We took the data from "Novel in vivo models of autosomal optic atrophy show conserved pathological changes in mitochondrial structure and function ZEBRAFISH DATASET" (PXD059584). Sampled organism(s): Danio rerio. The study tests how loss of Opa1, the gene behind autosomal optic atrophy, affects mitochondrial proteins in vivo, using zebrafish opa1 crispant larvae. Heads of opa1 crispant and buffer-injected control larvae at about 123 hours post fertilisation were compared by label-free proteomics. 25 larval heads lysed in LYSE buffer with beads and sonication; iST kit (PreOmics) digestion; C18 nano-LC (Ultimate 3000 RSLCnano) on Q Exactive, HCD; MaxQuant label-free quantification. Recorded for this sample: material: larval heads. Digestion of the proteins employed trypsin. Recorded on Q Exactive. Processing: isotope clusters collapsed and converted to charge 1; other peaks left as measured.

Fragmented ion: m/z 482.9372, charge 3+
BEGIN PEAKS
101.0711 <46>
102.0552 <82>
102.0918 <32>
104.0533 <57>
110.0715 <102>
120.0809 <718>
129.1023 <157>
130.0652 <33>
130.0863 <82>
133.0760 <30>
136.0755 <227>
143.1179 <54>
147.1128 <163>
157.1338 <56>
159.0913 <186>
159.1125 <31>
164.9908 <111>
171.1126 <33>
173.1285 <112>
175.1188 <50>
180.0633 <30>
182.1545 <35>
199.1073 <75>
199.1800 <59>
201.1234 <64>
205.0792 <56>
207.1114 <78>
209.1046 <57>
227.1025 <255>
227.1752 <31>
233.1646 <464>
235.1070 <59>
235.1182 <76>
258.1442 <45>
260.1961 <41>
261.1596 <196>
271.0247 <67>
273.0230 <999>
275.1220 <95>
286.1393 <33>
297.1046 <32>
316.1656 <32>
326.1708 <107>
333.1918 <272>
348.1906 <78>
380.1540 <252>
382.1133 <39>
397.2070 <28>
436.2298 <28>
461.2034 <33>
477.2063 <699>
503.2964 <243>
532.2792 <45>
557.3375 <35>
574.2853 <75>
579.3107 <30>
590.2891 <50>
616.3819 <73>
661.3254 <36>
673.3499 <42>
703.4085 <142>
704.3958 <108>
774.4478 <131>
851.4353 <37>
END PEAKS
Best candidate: YAIPEVASLGIWK
ID confidence: very strong
Formula: C70H107N15O18
Calculated monoisotopic mass: 1445.7919 Da
Intensity explained: 29%
Backbone bonds with an ion: 9 of 12
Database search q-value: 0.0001
Protein: Complement C3a.1 precursor (c3a.1, A0A8M1P7C1)
Location: 192-204
Species: Danio rerio
Precursor neutral mass: 1445.790 Da
Residues the ladder does not order: Y1-A2, P4-E5, G10-I11
Assignments:
333.19 → y(2)
503.30 → y(4)
136.08 → Imm-Y
159.09 → Imm-W
147.11 → y(1)
129.10 → y(1)-H2O
703.41 → y(6)
774.45 → y(7)
326.17 → internal PEV
102.06 → Imm-E
130.09 → y(1)-NH3
348.19 → b(3)
207.11 → a(2)
574.29 → b(5)
616.38 → y(5)
235.11 → b(2)
258.14 → internal VAS
673.35 → b(6)
316.17 → y(2)-NH3
397.21 → internal PEVA